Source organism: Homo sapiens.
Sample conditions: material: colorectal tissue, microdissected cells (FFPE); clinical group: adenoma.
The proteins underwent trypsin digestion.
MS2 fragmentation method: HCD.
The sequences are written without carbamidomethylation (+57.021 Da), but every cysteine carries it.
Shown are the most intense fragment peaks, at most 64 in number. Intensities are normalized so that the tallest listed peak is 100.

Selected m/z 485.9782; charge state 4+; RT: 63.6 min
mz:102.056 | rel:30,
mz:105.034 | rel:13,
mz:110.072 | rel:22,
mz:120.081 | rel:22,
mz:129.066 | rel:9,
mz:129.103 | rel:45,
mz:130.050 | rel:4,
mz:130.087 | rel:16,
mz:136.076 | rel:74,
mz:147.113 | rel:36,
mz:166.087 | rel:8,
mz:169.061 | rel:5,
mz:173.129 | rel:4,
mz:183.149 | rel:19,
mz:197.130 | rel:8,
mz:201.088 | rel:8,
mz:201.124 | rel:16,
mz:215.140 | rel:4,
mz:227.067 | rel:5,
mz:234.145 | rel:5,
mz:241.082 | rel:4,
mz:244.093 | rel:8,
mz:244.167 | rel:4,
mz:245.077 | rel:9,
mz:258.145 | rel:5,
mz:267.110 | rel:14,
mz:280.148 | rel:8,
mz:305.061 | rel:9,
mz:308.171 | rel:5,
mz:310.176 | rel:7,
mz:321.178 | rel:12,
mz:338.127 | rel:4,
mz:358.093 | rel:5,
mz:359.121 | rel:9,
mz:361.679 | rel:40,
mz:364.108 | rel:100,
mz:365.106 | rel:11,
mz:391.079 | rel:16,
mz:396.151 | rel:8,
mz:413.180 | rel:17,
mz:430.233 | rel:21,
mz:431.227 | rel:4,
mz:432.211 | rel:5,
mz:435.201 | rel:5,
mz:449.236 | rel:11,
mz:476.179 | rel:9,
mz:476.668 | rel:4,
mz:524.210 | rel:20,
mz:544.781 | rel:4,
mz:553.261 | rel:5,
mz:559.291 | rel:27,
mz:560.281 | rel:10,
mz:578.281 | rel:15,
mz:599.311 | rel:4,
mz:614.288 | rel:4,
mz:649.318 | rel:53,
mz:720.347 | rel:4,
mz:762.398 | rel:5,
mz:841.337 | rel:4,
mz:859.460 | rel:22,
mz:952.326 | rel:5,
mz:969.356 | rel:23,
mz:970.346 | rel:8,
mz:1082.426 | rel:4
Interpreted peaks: 147.113 is y1 +K, 234.145 is y2 +S, 321.178 is y3 +S, 449.236 is y4 +Q, 578.281 is y5 +E, 649.318 is y6 +A, 762.398 is y7 +I, 859.460 is y8 +P, 430.233 is y8^2+, 267.110 is b2 +HE, 396.151 is b3 +E, 524.210 is b4 +Q, 969.356 is b8, 1082.426 is b9 +I, 129.103 is y1-H2O, 130.087 is y1-NH3, 431.227 is y4-H2O, 432.211 is y4-NH3, 952.326 is b8-NH3, 476.179 is b8-H2O^2+, 476.668 is b8-NH3^2+, 359.121 is int. NED, 102.056 is E immonium, 110.072 is H immonium
Sequence: HEEQSNEDIPIAEQSSK
Estimated probability: 99%
Chemical formula: C79H125N23O34
Calculated monoisotopic mass: 1939.8759 Da
Neutral mass: 1939.884 Da
Residues whose order the peaks leave open: H1-E2, S5-D8